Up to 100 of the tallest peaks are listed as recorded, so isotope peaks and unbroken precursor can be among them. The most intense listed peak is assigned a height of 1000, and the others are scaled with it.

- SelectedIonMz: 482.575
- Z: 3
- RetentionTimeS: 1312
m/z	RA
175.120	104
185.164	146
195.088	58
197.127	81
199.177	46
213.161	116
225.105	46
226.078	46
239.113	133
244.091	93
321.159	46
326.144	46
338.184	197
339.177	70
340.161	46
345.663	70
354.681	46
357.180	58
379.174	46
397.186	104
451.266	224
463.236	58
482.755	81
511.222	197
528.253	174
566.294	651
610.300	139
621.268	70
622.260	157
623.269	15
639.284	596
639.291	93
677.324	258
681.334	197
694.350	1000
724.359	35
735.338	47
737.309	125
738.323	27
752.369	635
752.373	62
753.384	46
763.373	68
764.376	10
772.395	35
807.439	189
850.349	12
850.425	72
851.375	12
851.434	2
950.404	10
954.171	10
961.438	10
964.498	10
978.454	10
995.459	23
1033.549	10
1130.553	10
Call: THSANQLQDIYR
Probability correct: 99%
PTMs: none; Elemental formula: C61H96N20O21; Calculated monoisotopic mass: 1444.7059 Da; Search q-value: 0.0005; Residues whose order the peaks leave open: T1-H2
Peak identities: y1 175.120, y2 338.184, y3 451.266, y4 566.294, y5 694.350, y6 807.439, b2 239.113, b3 326.144, b4 397.186, b5 511.222, b6 639.284, b7 752.369, b9 995.459, y2-NH3 321.159, y5-NH3 677.324, b4-H2O 379.174, b6-H2O 621.268, b6-NH3 622.260, b7-NH3 735.338, int(QD) 244.091, int(LQD) 357.180, b6-NH3 13C 623.269

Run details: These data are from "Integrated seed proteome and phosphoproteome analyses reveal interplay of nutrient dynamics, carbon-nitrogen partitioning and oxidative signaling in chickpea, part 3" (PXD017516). The specimen is from Cicer arietinum. Phenol extraction with methanolic ammonium acetate precipitation, TFE-based in-solution trypsin digestion, TiO2 phosphopeptide enrichment; LC-MS/MS on TripleTOF 6600. Peptides were generated by digestion with trypsin. Acquisition instrument: TripleTOF 6600.